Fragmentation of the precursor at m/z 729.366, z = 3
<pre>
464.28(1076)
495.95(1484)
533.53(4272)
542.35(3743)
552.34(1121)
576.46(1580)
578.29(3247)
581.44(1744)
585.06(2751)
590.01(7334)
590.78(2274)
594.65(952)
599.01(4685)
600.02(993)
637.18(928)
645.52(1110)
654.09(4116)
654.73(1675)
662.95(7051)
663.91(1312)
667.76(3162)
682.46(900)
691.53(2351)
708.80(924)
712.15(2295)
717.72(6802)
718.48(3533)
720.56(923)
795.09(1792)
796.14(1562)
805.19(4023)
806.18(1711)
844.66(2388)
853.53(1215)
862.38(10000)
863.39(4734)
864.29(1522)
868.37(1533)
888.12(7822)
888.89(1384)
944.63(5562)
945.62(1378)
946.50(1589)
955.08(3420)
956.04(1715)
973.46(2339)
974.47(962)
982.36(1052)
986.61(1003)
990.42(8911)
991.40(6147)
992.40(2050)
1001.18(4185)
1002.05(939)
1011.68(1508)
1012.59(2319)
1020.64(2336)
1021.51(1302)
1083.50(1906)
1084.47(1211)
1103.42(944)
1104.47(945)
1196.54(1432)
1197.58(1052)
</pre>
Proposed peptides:
- FLGHNGEINTLQGNLNWMK (confidence 99%)
Mods: none
Chemical formula: C97H148N28O28S
Cleavages seen: 9 of 18
Protein: glutamate synthase (ferredoxin) (KP509_38G027700, A0A8T2Q2J3)
Species: Ceratopteris richardii
Neutral mass: 2185.076 Da
Annotation: 464.28 -> y3 | 578.29 -> y4 | 862.38 -> y7 | 990.42 -> y8 | 495.95 -> y8++ | 1103.42 -> y9 | 868.37 -> b8 | 982.36 -> b9 | 1083.50 -> b10 | 542.35 -> b10++ | 1196.54 -> b11 | 599.01 -> b11++ | 662.95 -> b12++ | 955.08 -> b17++ | 1020.64 -> b18++ | 973.46 -> y8-NH3 | 682.46 -> b13-H2O++ | 552.34 -> y9++ or b5-NH3 | 691.53 -> b13++ or y5 | 805.19 -> y6 or b15++ | 863.39 -> y7 iso1 | 974.47 -> y8-NH3 iso1 | 991.40 -> y8 iso1 | 1084.47 -> b10 iso1 | 1197.58 -> b11 iso1

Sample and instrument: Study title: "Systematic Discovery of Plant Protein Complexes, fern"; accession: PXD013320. The material is from Ceratopteris richardii. Experimental condition: run type: fraction series; material: frond extract; extract: native extract, size exclusion chromatography. The protease here was trypsin. Spectrometer: Orbitrap Fusion. Fragment m/z values are accurate only to about 0.5.